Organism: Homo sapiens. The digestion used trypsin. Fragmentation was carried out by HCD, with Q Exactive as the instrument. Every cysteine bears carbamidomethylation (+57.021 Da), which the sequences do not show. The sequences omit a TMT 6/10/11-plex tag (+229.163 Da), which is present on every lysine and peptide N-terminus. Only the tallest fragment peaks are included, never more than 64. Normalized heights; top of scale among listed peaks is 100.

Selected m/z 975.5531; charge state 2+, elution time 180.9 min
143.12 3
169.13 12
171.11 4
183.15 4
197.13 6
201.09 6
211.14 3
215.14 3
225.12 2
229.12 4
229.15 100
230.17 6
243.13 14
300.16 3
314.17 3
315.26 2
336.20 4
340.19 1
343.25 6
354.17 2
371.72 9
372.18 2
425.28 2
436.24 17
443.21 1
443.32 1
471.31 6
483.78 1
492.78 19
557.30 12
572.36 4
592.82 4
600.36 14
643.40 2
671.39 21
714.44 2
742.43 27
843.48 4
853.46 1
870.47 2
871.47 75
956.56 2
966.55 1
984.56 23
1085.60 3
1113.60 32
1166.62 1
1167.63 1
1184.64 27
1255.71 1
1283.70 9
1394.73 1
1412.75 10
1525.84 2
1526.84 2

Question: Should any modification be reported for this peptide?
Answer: No, there is none to report.

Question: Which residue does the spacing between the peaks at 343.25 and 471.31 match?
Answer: A gap of 128.06 fits glutamine (Q), residue mass 128.06.

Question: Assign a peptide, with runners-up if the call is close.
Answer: LQEAAELEAVELPVPI
Estimated confidence: 99%

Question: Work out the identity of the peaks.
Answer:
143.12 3 internal AV-CO
169.13 12 internal PV-CO
171.11 4 internal AV
183.15 4 unassigned
197.13 6 internal PV
201.09 6 internal EA
211.14 3 y2-H2O
215.14 3 internal EL-CO
225.12 2 internal EL-H2O
229.12 4 internal VE
229.15 100 y2
230.17 6 cleaved tag
243.13 14 internal EL
300.16 3 internal EAV
314.17 3 internal AEL
315.26 2 a1
336.20 4 unassigned
340.19 1 internal ELP
343.25 6 b1
354.17 2 internal ELE-H2O
371.72 9 unassigned
372.18 2 internal ELE
425.28 2 y4
436.24 17 unassigned
443.21 1 internal AELE
443.32 1 a2
471.31 6 b2
483.78 1 unassigned
492.78 19 unassigned
557.30 12 unassigned
572.36 4 a3
592.82 4 unassigned
600.36 14 b3
643.40 2 a4
671.39 21 b4
714.44 2 a5
742.43 27 b5
843.48 4 a6
853.46 1 b6-H2O
870.47 2 unassigned
871.47 75 b6
956.56 2 a7
966.55 1 y9
984.56 23 b7
1085.60 3 a8
1113.60 32 b8
1166.62 1 b9-H2O
1167.63 1 b9-H2O isotope
1184.64 27 b9
1255.71 1 a10
1283.70 9 b10
1394.73 1 b11-H2O
1412.75 10 b11
1525.84 2 b12
1526.84 2 b12 isotope

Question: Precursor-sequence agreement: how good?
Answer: The theoretical value, m/z 975.5535, yields a relative error of -0.4 ppm.

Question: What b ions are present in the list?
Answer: b1, b2, b3, b4, b5, b6, b7, b8, b9, b10, b11 and b12.